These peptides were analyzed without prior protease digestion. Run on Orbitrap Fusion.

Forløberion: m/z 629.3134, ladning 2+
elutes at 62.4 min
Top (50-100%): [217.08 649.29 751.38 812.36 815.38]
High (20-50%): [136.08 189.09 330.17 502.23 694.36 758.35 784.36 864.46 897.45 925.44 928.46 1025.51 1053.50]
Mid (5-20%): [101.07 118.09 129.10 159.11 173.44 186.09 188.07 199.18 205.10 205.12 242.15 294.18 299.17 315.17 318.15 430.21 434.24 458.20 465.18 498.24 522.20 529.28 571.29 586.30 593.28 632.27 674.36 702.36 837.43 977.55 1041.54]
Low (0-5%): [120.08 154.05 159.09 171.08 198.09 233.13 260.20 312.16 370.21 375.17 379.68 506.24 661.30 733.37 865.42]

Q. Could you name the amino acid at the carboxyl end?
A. Phenylalanine [F].

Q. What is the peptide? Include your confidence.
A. SELLGPYGM[Oxidation]KF
Est. probability: 0.99

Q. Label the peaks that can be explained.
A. 217.08 is b(2), 815.38 is y(7), 751.38 is y(7)-64, 330.17 is b(3), 864.46 is y(8)-64, 189.09 is a(2), 758.35 is y(6), 136.08 is immonium Y, 694.36 is y(6)-64, 928.46 is y(8), 977.55 is y(9)-64, 498.24 is y(4), 294.18 is y(2), 434.24 is y(4)-64, 593.28 is int. PYGM[Oxidation]K, 1041.54 is y(9), 465.18 is int. PYGM[Oxidation], 318.15 is int. GPY, 312.16 is b(3)-18, 661.30 is y(5), 120.08 is immonium F, 379.68 is y(6)(2+), 375.17 is int. GPYG